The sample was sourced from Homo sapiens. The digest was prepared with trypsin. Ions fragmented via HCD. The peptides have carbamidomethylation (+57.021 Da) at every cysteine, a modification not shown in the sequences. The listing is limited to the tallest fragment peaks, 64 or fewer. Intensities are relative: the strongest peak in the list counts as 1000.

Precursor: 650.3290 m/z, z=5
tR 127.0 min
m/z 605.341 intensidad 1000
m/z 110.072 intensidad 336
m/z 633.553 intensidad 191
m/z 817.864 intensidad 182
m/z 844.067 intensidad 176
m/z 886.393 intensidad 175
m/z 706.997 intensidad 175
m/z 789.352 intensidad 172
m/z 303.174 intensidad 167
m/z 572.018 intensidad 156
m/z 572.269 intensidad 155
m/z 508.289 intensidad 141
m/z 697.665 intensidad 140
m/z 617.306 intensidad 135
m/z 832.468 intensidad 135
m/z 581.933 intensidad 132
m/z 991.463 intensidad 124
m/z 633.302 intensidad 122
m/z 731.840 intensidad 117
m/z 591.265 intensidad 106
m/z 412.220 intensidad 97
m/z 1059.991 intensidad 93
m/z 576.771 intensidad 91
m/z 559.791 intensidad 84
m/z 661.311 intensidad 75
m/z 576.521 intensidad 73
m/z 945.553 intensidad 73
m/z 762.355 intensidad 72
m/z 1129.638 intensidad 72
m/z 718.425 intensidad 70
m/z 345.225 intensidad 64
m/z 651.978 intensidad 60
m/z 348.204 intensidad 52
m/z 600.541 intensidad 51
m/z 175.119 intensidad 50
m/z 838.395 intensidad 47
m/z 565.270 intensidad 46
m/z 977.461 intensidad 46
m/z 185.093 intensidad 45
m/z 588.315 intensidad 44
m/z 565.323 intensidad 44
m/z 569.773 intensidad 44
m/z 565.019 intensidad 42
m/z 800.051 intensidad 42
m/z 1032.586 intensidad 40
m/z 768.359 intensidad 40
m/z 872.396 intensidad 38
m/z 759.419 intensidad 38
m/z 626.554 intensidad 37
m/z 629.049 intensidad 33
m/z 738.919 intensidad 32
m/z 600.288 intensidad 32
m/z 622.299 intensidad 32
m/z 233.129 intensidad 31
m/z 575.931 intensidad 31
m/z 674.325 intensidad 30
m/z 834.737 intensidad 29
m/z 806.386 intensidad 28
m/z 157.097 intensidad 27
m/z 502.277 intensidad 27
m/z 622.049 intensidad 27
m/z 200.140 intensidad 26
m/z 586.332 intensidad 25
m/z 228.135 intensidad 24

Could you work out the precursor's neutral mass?
The expression (m/z − 1.00728) × 5 evaluates to 3246.609 Da.

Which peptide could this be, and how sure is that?
RRFPFIGEDDNDDGHPLHPSLNIPYGIR
Match probability: 99%

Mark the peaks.
175.119 (y(1)) | 345.225 (y(3)) | 508.289 (y(4)) | 605.341 (y(5)) | 303.174 (y(5)++) | 718.425 (y(6)) | 832.468 (y(7)) | 945.553 (y(8)) | 1032.586 (y(9)) | 1129.638 (y(10)) | 565.323 (y(10)++) | 738.919 (y(13)++) | 502.277 (b(8)++) | 559.791 (b(9)++) | 617.306 (b(10)++) | 674.325 (b(11)++) | 731.840 (b(12)++) | 789.352 (b(13)++) | 817.864 (b(14)++) | 886.393 (b(15)++) | 591.265 (b(15)+++) | 991.463 (b(17)++) | 661.311 (b(17)+++) | 1059.991 (b(18)++) | 706.997 (b(18)+++) | 768.359 (b(20)+++) | 844.067 (b(22)+++) | 588.315 (y(5)-NH3) | 157.097 (int(PS-CO)) | 185.093 (int(PS)) | 200.140 (int(LN-CO)) | 228.135 (int(LN)) | 348.204 (int(HPL)) | 412.220 (int(PSLN)) | 110.072 (Imm-H)

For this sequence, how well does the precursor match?
Theoretical m/z = 650.3265, thus error = +3.9 ppm.

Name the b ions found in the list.
b8, b9, b10, b11, b12, b13, b14, b15, b17, b18, b20 and b22.

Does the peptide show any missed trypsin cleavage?
2, located after R1 and R2.

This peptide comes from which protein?
Proline-rich protein 27 (PRR27, Q6MZM9), residues 18 to 45.